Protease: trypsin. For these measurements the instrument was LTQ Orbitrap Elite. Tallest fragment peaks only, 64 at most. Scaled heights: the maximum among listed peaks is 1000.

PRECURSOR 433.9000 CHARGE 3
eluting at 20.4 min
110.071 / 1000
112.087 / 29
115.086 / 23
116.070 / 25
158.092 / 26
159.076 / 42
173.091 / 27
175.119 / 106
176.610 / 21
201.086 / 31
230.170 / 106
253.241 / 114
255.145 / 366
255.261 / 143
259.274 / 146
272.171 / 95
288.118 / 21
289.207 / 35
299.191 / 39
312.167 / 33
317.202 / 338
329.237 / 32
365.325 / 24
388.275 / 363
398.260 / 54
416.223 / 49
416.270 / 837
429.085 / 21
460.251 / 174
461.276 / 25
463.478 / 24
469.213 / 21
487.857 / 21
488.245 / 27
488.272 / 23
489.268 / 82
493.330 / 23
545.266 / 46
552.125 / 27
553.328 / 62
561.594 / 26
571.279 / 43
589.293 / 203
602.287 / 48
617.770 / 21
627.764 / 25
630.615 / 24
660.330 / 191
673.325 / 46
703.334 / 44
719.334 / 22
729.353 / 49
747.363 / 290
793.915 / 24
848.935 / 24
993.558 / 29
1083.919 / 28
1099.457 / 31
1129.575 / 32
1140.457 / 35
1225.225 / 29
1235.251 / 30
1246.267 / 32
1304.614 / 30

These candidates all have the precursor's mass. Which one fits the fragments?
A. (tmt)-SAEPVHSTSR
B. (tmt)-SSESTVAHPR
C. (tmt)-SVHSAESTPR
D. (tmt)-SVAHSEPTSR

Candidate C.

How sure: secure, 99%
Peak annotations:
mz,ion
110.071,Imm-H
112.087,Imm-R-NH3
158.092,y1-NH3
159.076,SA internal
173.091,AE-CO internal
175.119,y1
201.086,AE internal
230.170,intact tag
255.145,y2-NH3
272.171,y2
288.118,SAE internal
289.207,a1
317.202,b1
388.275,a2
398.260,b2-H2O
416.270,b2
460.251,y4
553.328,b3
571.279,y5-H2O
589.293,y5
660.330,y6
729.353,y7-H2O
747.363,y7